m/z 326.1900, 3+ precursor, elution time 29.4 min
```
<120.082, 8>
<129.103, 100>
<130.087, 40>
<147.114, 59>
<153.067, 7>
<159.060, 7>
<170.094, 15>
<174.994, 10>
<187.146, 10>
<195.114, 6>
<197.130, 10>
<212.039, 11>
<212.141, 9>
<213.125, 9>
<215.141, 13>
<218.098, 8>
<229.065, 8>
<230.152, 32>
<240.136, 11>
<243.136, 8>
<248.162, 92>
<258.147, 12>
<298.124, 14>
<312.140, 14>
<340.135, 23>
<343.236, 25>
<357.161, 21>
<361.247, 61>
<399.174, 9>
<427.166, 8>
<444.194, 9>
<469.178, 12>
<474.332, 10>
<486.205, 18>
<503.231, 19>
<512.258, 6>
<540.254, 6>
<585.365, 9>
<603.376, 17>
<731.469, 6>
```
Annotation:
129.10 y1-18
130.09 y1-17
147.11 y1
187.15 internal LT-28
197.13 internal LT-18
215.14 internal LT
218.10 a2
229.07 b2-17
230.15 y2-18
240.14 internal KE-18
243.14 internal EI
248.16 y2
258.15 internal KE
343.24 y3-18
357.16 b3-17
361.25 y3
474.33 y4
486.21 b4-17
503.23 b4
585.37 y5-18
603.38 y5
731.47 y6
Match: NMKEILTK [very high, 99%]
Mods: none
Precursor mass error: +6.0 ppm
Share of listed intensity explained: 76%
Protein's organism: Homo sapiens
Neutral mass: 975.548 Da
Order taken from the database: N1-M2

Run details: This one is from Homo sapiens. The protease here was trypsin. Which fragmentation method? HCD.